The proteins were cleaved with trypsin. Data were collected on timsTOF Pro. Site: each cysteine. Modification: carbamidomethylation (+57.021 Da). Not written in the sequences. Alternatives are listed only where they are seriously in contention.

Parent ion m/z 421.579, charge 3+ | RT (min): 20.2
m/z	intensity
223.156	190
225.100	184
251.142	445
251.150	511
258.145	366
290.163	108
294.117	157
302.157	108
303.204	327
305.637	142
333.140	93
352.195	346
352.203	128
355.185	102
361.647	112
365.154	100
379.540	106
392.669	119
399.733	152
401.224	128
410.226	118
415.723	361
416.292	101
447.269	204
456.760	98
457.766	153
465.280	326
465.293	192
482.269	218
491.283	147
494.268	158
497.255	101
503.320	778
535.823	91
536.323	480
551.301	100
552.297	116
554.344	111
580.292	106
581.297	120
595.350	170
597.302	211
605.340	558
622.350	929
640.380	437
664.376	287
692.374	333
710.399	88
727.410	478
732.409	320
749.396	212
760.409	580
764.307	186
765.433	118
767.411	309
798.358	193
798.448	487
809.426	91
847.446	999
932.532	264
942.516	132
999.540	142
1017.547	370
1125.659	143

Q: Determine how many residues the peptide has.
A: It has 12 residues.

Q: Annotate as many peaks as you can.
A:
303.204 → y3 +GVK
416.292 → y4 +I
503.320 → y5 +S
640.380 → y6 +H
727.410 → y7 +S
798.448 → y8 +A
399.733 → y8^2+
1125.659 → y11 +ITL
251.150 → b2 +HI
352.195 → b3 +T
465.280 → b4 +L
536.323 → b5 +A
760.409 → b7 +SH
847.446 → b8 +S
1017.547 → b10 +IG
447.269 → b4-18
605.340 → b6-18
942.516 → b9-18
999.540 → b10-18
223.156 → a2
225.100 → int(SH)
258.145 → int(SIG)

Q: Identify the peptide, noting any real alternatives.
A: HITLASHSIGVK (confidence 99%)

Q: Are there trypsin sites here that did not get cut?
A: There are none.

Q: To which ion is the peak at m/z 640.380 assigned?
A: m/z 640.380 = y6; the last 6 residues (HSIGVK), charge 1+.

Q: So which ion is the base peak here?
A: Ion b8 is the peak at m/z 847.446: the first 8 residues (HITLASHS), charge 1+.